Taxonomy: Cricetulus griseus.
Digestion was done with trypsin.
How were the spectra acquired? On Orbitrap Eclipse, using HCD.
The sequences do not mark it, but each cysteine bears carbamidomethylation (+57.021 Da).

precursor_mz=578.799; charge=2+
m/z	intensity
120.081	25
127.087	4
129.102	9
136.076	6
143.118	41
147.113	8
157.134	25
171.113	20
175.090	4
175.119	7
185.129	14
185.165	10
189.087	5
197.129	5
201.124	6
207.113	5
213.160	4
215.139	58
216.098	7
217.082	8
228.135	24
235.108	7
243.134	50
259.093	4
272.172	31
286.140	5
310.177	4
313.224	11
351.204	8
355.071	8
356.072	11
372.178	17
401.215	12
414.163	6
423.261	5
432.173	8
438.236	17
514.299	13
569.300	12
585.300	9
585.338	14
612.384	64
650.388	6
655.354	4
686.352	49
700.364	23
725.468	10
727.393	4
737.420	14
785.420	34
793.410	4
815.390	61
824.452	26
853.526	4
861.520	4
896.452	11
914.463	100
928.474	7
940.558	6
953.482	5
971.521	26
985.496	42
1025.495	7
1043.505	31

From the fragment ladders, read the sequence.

The precursor has m/z 578.799 and charge 2+, which gives a neutral mass of 1155.583 Da.

y series | from C-terminus | start H2O + H+ (19.018):
y1 147.113: +128.095 = K
y3 351.204: +204.091 = possibly F + G (order not shown)
y4 438.236: +87.032 = S
y5 585.300: +147.064 = F
y6 686.352: +101.052 = T
y7 785.420: +99.068 = V
y8 914.463: +129.043 = E
y9 1043.505: +129.042 = E
Difference between MH+ and the last y ion: 113.09 = L/I

The b ions, taken from the N-terminus, build up from a proton (1.007):
b2 243.134: +242.127 = possibly E + L/I, or K + N (order not shown)
b3 372.178: +129.044 = E

Reading, N- to C-terminus: LEEVTFS[204.091]K (unresolved stretches are given as masses). Each L may be isoleucine.

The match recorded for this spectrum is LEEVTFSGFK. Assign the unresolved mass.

The gap of 204.091 is GF, calculated 204.090.
The peptide's calculated mass is 1155.581 Da.

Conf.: 99%
Fragment matches:
imm F 120.081
y1-H2O+ 129.102
y1+ 147.113
a2+ 215.139
b2+ 243.134
y3+ 351.204
b3+ 372.178
y4+ 438.236
y5+ 585.300
y6+ 686.352
y7+ 785.420
y8-H2O+ 896.452
y8+ 914.463
y9-H2O+ 1025.495
y9+ 1043.505
Apparently also in the isolation window: ALFSSGAVLYK [z=2] - b2+ 185.129, y2+ 310.177, y3+ 423.261, y6+ 650.388, y7+ 737.420, y8+ 824.452, y9+ 971.521